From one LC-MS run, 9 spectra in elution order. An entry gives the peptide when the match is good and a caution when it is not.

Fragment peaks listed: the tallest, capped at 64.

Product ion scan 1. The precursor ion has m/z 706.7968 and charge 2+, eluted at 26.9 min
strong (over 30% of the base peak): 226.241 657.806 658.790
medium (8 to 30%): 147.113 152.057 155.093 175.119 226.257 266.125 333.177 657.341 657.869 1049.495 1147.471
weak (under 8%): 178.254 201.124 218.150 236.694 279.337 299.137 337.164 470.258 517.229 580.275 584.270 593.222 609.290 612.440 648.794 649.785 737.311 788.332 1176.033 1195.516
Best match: HQAGLAGYDS[Phospho]GEK
Chance of being right: 0.45
Neutral mass: 1411.579 Da
Assignments:
- 147.11: y1
- 266.13: b2
- 333.18: y3
- 337.16: b3
- 517.23: y5-H3PO4
- 657.81: parent-H3PO4^2+
- 737.31: y7-H3PO4
- 1049.50: y11-H3PO4
- 1147.47: y11

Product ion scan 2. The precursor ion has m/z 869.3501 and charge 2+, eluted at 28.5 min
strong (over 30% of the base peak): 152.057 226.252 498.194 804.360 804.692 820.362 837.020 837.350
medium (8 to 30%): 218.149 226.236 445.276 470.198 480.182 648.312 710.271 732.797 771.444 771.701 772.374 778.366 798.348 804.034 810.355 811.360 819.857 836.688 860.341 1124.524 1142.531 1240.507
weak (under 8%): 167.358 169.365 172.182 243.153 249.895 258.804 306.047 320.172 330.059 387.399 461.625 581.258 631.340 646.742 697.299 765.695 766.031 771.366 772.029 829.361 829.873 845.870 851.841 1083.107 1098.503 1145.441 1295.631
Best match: GSESHPDTS[Phospho]EGENLAK
Chance of being right: 0.50
Other contenders: GSESHPDT[Phospho]SEGENLAK (0.30)
Neutral mass: 1736.686 Da
Assignments under the best match:
- 218.15: y2
- 445.28: y4
- 470.20: a5
- 480.18: b5-H2O
- 498.19: b5
- 631.34: y6
- 710.27: b7
- 732.80: y13^2+
- 820.36: parent-H3PO4^2+
- 860.34: parent-H2O^2+
- 1142.53: y11-H3PO4
- 1240.51: y11

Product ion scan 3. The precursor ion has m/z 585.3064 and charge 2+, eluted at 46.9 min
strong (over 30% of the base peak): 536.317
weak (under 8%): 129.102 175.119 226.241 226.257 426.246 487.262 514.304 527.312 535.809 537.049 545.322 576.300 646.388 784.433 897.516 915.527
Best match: RTVS[Phospho]ASSLIR
Chance of being right: 0.65
Other contenders: RT[Phospho]VSASSLIR (0.20)
Neutral mass: 1168.598 Da
Assignments under the best match:
- 175.12: y1
- 426.25: b4-H3PO4
- 536.32: parent-H3PO4^2+
- 576.30: parent-H2O^2+
- 646.39: y6
- 784.43: b8-H3PO4
- 897.52: b9-H3PO4
- 915.53: y9-H3PO4

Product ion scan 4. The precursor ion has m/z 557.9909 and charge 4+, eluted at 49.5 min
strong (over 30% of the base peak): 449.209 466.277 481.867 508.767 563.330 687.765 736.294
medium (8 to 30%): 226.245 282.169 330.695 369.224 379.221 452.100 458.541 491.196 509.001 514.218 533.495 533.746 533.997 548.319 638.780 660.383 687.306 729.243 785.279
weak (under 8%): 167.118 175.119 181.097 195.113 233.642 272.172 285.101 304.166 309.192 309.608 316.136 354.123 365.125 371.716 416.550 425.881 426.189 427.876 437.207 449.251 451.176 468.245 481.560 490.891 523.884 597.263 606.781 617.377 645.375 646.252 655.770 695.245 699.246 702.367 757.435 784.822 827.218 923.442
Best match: unassigned
Neutral mass: 2227.934 Da

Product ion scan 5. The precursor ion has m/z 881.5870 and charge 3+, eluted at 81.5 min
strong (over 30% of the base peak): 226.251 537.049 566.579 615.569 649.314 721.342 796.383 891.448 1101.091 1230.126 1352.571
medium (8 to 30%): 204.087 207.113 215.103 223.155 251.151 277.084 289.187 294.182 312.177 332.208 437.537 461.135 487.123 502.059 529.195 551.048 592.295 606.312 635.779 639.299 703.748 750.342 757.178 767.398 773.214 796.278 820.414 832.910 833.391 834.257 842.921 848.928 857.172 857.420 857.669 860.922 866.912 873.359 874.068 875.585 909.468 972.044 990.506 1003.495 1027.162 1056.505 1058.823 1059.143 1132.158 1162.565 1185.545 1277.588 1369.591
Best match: unknown
Neutral mass: 2641.739 Da

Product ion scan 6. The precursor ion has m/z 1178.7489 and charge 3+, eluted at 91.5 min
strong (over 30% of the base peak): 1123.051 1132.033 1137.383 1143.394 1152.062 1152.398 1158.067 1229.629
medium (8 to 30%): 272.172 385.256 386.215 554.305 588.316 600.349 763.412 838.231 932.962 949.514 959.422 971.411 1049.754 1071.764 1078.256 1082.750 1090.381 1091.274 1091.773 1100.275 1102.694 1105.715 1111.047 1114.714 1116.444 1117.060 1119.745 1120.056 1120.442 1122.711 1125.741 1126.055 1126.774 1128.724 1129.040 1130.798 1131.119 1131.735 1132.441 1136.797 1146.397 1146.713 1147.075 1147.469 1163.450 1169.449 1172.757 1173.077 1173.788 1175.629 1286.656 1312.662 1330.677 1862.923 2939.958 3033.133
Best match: none found
Neutral mass: 3533.225 Da

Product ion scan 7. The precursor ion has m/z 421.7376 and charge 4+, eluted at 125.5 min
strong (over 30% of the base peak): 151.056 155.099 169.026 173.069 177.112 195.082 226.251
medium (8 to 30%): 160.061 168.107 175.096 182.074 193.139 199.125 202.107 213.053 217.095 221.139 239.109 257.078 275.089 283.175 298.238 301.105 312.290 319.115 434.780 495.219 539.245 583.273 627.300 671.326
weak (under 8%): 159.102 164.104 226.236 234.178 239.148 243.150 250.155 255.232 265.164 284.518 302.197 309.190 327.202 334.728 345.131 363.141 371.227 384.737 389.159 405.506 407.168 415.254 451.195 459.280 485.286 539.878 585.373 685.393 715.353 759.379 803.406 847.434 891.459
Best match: no reliable match
Neutral mass: 1682.921 Da

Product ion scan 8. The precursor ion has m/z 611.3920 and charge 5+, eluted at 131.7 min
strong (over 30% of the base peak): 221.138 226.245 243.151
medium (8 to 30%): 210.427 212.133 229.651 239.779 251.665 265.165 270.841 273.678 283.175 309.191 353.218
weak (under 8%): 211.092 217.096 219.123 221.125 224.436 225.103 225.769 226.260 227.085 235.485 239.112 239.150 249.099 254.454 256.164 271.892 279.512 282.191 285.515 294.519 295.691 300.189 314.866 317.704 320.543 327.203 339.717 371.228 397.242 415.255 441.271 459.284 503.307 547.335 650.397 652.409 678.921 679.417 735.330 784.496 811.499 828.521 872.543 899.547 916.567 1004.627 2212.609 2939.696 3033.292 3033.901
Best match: unidentified
Neutral mass: 3051.924 Da

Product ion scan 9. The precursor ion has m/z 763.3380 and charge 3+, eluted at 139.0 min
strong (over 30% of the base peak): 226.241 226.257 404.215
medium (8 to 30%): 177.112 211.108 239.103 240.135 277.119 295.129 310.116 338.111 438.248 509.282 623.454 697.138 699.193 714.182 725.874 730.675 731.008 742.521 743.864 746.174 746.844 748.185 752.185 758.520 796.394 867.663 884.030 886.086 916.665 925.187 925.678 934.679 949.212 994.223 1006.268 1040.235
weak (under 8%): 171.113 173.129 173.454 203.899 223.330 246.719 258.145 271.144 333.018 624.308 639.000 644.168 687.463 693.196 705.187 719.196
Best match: no confident match
Neutral mass: 2286.992 Da

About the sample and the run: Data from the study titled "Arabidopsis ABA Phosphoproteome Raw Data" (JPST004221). The sample was taken from Arabidopsis thaliana. Phosphopeptides enriched by HAMMOC (hydroxy acid-modified metal oxide chromatography); label-free quantification by data-dependent acquisition on a Q Exactive. Conditions of this sample: strain: Col-0; genotype: wild type; material: root; treatment: abscisic acid (ABA); dose: 50 µM; time: 0 min; extract: phosphopeptide enrichment (HAMMOC). The digesting enzyme was trypsin. How were the spectra acquired? On Q Exactive, using HCD.